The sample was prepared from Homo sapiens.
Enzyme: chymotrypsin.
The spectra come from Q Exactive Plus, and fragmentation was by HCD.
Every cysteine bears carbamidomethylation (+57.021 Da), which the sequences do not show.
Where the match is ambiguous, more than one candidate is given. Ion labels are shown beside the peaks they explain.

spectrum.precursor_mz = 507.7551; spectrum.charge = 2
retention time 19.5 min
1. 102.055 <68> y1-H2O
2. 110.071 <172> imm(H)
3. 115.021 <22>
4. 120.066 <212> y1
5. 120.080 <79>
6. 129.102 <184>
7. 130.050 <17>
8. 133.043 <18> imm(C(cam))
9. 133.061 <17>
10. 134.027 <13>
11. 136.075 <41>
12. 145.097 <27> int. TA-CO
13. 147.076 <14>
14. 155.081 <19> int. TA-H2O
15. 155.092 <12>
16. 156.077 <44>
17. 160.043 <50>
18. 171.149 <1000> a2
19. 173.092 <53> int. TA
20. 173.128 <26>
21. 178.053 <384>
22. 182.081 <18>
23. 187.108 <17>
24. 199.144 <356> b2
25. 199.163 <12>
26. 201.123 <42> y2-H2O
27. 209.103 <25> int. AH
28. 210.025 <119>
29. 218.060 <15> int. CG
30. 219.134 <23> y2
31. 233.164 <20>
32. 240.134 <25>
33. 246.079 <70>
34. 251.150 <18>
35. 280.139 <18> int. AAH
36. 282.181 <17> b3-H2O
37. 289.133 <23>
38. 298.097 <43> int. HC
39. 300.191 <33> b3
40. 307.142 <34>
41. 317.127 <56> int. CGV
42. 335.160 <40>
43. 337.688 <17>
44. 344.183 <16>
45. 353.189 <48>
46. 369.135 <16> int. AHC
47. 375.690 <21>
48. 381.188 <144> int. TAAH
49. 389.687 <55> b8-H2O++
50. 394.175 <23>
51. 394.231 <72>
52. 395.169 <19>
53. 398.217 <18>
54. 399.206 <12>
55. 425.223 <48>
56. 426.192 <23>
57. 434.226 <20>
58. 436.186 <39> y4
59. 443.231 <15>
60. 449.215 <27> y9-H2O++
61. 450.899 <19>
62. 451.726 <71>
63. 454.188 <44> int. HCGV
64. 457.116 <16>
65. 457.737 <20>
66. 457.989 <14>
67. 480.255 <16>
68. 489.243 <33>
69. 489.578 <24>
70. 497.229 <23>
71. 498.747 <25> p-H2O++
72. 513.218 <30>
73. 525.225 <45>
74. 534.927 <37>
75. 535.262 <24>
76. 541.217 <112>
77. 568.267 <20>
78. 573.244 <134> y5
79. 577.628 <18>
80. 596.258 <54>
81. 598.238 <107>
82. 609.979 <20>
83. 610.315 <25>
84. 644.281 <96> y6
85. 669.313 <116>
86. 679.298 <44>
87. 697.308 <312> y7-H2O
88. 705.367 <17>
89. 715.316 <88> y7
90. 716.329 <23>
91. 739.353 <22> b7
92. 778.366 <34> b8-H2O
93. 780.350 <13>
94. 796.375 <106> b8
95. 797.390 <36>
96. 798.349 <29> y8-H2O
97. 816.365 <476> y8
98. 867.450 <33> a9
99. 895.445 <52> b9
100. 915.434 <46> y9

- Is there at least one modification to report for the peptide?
  No, none.

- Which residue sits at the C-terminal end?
  Threonine (T)

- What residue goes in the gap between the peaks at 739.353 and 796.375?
  The spacing of 57.022 matches glycine (G), whose residue mass is 57.021.

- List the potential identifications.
  1) VVTAAHCGVT: 0.99

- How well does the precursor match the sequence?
  By calculation the m/z is 507.7555, which means an error of -0.8 ppm.

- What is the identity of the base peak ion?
  The ion a2 gives the peak at m/z 171.149; it corresponds to the first 2 residues (VV), charge 1+, minus CO.